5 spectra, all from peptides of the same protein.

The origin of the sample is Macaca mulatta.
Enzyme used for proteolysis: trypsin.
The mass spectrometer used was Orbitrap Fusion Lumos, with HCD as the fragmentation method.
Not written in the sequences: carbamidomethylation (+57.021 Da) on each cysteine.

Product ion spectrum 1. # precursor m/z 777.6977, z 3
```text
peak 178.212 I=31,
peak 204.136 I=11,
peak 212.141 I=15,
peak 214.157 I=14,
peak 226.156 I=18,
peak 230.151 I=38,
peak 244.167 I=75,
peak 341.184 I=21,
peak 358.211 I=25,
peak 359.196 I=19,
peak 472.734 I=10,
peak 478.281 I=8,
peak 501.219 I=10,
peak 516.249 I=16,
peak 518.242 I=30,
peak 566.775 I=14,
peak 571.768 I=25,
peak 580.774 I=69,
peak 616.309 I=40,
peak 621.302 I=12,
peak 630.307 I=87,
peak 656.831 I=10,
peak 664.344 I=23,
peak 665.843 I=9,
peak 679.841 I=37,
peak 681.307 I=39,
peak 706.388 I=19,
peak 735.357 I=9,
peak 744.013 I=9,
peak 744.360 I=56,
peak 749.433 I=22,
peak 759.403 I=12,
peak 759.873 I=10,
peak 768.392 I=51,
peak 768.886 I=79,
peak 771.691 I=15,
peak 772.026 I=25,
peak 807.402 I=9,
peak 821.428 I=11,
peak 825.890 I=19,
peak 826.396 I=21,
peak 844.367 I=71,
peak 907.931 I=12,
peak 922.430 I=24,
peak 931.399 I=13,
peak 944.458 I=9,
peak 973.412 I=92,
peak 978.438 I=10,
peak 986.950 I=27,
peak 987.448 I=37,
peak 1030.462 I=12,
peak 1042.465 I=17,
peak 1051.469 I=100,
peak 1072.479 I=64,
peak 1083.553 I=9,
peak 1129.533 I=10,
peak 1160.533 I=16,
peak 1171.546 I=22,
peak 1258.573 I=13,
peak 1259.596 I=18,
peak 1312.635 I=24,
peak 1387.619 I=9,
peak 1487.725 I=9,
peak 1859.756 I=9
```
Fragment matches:
- y2, 244.167
- y3, 358.211
- y4, 518.242
- y5, 681.307
- y6, 844.367
- y7, 973.412
- y8, 1072.479
- y9, 1171.546
- y11, 1387.619
- y14^2, 922.430
- y15^2, 986.950
- y16^2, 1051.469
- y17^3, 744.013
- b2, 230.151
- b3, 359.196
- b6, 807.402
- b7, 944.458
- b7^2, 472.734
- b8^2, 516.249
- b9, 1160.533
- b9^2, 580.774
- b10, 1259.596
- b10^2, 630.307
- b11^2, 679.841
- b12, 1487.725
- b12^2, 744.360
- b13^2, 825.890
- b15^2, 987.448
- y2-H2O, 226.156
- y4-NH3, 501.219
- y16-H2O^2, 1042.465
- b2-H2O, 212.141
- b3-H2O, 341.184
- b9-H2O^2, 571.768
- b10-H2O^2, 621.302
- b12-H2O^2, 735.357
- b15-H2O^2, 978.438
- prec-H2O^3, 771.691
- prec-NH3^3, 772.026
- b13^2+i, 826.396
Putative peptide: TKEEYRHSEVVEYYCNPK
How sure: almost certain

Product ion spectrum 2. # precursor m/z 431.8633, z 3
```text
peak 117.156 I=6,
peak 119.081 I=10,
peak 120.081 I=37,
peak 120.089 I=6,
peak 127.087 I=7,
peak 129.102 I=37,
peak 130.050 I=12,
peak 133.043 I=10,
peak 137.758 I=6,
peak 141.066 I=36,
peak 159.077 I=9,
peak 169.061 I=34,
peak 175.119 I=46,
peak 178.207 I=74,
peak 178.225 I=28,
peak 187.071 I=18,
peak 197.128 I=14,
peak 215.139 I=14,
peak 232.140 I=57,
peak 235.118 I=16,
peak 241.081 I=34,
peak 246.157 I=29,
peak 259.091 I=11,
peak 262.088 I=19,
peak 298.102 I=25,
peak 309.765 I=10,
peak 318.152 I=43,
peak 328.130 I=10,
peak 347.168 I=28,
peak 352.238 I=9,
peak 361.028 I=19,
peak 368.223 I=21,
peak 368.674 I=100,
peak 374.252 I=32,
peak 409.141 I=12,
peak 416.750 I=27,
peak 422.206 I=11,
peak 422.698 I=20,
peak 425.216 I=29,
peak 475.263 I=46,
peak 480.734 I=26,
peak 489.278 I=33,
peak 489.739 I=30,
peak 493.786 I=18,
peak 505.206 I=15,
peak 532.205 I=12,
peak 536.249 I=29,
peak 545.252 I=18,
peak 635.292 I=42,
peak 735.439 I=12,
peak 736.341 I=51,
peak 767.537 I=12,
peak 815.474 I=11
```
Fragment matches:
- y1, 175.119
- y2, 232.140
- y3, 347.168
- y4, 475.263
- y5, 635.292
- y5^2, 318.152
- y6, 736.341
- y6^2, 368.674
- y7^2, 425.216
- y8^2, 489.739
- b2, 187.071
- y8-H2O^2, 480.734
- y9-H2O^2, 545.252
- b2-H2O, 169.061
- b3-H2O, 298.102
- a2, 159.077
- internal-IT-H2O, 197.128
- internal-IT, 215.139
- internal-EE-H2O, 241.081
- internal-EE, 259.091
- internal-TC, 262.088
- internal-TCKD, 505.206
- Imm-C(cam), 133.043
Putative peptide: EGEEITCKDGR
How sure: almost certain

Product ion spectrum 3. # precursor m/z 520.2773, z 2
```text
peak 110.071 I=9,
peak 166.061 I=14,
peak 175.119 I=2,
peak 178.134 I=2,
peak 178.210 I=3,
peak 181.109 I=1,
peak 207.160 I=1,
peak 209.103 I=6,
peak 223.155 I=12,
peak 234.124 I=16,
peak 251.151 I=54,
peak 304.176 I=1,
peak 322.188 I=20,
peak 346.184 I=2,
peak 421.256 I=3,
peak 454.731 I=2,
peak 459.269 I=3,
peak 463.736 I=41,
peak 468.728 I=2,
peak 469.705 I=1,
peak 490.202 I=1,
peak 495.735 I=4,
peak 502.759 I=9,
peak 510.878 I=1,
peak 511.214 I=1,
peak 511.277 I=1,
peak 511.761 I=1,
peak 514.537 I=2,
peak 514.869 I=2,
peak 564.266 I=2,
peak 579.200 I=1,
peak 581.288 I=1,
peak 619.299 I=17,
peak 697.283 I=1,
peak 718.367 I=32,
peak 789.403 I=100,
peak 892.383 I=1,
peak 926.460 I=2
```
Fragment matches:
- y1, 175.119
- y3, 346.184
- y4, 459.269
- y5, 619.299
- y6, 718.367
- y7, 789.403
- y8, 926.460
- y8^2, 463.736
- b2, 251.151
- b3, 322.188
- b4, 421.256
- b5, 581.288
- b3-H2O, 304.176
- a2, 223.155
- prec-H2O^2, 511.277
- prec-NH3^2, 511.761
- internal-HA-CO, 181.109
- internal-HA, 209.103
- Imm-H, 110.071
Putative peptide: LHAVCINGR
How sure: almost certain

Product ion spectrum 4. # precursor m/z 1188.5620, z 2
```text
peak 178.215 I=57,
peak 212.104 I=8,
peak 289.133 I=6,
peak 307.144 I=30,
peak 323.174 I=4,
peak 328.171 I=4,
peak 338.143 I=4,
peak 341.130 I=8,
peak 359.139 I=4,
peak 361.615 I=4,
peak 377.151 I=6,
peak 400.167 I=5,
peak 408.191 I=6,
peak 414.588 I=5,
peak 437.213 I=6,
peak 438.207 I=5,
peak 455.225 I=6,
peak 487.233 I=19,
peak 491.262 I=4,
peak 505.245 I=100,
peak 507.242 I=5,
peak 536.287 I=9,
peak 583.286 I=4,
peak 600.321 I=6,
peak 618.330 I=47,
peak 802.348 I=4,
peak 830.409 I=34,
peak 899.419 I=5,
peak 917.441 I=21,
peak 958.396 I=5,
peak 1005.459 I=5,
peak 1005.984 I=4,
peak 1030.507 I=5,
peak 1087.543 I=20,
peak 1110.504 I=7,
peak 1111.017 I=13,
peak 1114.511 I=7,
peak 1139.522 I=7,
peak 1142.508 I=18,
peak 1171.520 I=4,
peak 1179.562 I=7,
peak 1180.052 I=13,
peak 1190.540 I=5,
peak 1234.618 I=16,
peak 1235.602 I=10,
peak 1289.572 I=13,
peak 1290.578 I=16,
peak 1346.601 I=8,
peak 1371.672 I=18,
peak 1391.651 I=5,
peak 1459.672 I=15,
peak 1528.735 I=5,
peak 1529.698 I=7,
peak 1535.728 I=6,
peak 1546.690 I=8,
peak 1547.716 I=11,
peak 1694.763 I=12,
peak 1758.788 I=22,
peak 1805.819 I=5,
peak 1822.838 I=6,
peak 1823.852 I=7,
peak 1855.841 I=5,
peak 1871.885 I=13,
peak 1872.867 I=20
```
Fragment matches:
- y2, 307.144
- y3, 408.191
- y4, 505.245
- y5, 618.330
- y7, 830.409
- y8, 917.441
- y9, 1030.507
- y10, 1087.543
- y11, 1234.618
- y12, 1371.672
- y14, 1694.763
- y15, 1822.838
- y19^2, 1110.504
- b5, 455.225
- b9, 1005.459
- b10, 1142.508
- b11, 1289.572
- b12, 1346.601
- b13, 1459.672
- b14, 1546.690
- b16, 1758.788
- b17, 1871.885
- y2-H2O, 289.133
- y4-H2O, 487.233
- y5-H2O, 600.321
- y8-H2O, 899.419
- y15-NH3, 1805.819
- b5-H2O, 437.213
- b6-H2O, 536.287
- b14-NH3, 1529.698
- a10, 1114.511
- prec-H2O^2, 1179.562
- prec-NH3^2, 1180.052
- internal-PN, 212.104
- internal-PTC-H2O, 341.130
- internal-PTC, 359.139
- b11+i, 1290.578
- y15+i, 1823.852
Putative peptide: VGPNSVQCYHFGLSPDLPTCK
How sure: almost certain

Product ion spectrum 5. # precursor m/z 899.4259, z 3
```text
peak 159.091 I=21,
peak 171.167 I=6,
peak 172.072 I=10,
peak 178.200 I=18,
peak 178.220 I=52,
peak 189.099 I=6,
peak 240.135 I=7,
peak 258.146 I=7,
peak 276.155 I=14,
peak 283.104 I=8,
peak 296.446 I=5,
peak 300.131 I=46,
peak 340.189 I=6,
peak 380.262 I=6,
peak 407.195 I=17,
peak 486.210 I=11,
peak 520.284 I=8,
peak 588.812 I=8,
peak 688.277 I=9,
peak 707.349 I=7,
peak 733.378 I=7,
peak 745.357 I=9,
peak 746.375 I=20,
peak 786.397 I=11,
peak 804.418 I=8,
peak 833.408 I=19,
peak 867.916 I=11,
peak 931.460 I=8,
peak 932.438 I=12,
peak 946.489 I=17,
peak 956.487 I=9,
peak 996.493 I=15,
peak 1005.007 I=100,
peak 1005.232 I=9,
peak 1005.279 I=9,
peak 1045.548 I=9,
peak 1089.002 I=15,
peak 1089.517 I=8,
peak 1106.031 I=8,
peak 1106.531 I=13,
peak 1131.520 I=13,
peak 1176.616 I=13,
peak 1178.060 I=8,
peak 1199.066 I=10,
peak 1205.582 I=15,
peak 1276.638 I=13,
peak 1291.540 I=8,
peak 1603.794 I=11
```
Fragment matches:
- y2, 276.155
- y3, 407.195
- y4, 520.284
- y6, 746.375
- y7, 833.408
- y8, 946.489
- y9, 1045.548
- y10, 1205.582
- y11, 1276.638
- y12^2, 707.349
- y16^2, 956.487
- y17^2, 1005.007
- y19^2, 1106.031
- y20^2, 1199.066
- b2, 172.072
- b3, 300.131
- b4, 486.210
- b6, 688.277
- b16^2, 932.438
- b19^2, 1089.002
- y2-H2O, 258.146
- y17-NH3^2, 996.493
- b3-NH3, 283.104
- internal-PEI, 340.189
- internal-PPKCLH, 733.378
- Imm-W, 159.091
- y19^2+i, 1106.531
Putative peptide: NGQWSDPPKCLHACVISPEIMEK
How sure: almost certain

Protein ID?
Complement factor H (CFH, H9H3P6).

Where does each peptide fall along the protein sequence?
VGPNSVQCYHFGLSPDLPTCK (604-624), TKEEYRHSEVVEYYCNPK (645-662), LHAVCINGR (788-796), EGEEITCKDGR (847-857), NGQWSDPPKCLHACVISPEIMEK (1154-1176).

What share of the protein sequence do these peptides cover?
82 out of 1235 residues (7%).